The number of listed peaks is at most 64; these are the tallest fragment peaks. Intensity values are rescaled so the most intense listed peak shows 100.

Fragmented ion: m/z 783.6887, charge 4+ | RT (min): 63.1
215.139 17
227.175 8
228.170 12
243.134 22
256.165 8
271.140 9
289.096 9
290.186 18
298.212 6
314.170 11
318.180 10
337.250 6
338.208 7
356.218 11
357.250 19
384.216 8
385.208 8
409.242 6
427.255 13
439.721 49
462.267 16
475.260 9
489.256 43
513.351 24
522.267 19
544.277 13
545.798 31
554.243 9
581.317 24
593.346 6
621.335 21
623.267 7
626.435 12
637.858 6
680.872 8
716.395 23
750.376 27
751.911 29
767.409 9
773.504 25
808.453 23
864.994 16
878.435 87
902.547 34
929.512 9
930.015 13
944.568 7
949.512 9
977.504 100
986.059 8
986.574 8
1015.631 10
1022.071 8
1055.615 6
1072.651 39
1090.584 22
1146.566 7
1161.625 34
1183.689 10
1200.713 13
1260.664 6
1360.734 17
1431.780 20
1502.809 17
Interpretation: [+57.0215]-VVEHVEQVLAIELLAAC[+57.0215]QGIEFLRPLK
Confidence: 0.70
Not ruled out: anything else (0.30)
Precursor neutral mass: 3130.726 Da
Assignments:
* 215.139 = IE-CO internal
* 227.175 = LL internal
* 228.170 = a2
* 243.134 = IE internal
* 256.165 = b2
* 289.096 = C[+57.0215]Q internal
* 298.212 = LAI internal
* 314.170 = AIE internal
* 338.208 = IEL-H2O internal
* 356.218 = IEL internal
* 357.250 = y3
* 385.208 = b3
* 427.255 = LAIE internal
* 439.721 = b7^2
* 489.256 = b8^2
* 513.351 = y4
* 522.267 = b4
* 545.798 = b9^2
* 581.317 = b10^2
* 621.335 = b5
* 626.435 = y5
* 637.858 = b11^2
* 680.872 = y11^2
* 716.395 = y12^2
* 750.376 = b6
* 751.911 = y13^2
* 773.504 = y6
* 808.453 = y14^2
* 864.994 = y15^2
* 878.435 = b7
* 902.547 = y7
* 929.512 = y16^2
* 930.015 = y16^2 13C
* 949.512 = a8
* 977.504 = b8
* 986.059 = y17^2
* 1015.631 = y8
* 1055.615 = y9-NH3
* 1072.651 = y9
* 1090.584 = b9
* 1161.625 = b10
* 1183.689 = y10-NH3
* 1200.713 = y10
* 1360.734 = y11
* 1431.780 = y12
* 1502.809 = y13

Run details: Experimental condition: genotype: wild type. Protease for the digest: trypsin. Fragmentation | HCD.